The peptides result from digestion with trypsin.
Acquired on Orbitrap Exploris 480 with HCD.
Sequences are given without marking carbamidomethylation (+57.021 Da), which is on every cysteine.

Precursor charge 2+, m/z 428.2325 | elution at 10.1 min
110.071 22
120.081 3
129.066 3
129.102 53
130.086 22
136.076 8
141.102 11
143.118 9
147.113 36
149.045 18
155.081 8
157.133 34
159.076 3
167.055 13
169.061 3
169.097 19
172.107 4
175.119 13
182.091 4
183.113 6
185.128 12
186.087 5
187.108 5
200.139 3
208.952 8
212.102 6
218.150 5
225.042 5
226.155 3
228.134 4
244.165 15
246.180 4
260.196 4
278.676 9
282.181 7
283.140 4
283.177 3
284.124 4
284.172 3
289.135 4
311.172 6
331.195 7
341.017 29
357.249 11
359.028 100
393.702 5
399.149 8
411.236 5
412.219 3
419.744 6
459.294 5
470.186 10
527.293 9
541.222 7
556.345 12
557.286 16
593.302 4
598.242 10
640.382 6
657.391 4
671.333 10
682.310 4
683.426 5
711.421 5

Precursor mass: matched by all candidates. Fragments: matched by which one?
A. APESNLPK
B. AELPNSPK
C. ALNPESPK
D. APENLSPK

The answer is C.

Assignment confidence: 0.98
Matched peaks: y1-H2O 129.102, y1-NH3 130.086, y1 147.113, a2 157.133, b2 185.128, y2-H2O 226.155, y2 244.165, y3 331.195, y5 557.286, y6 671.333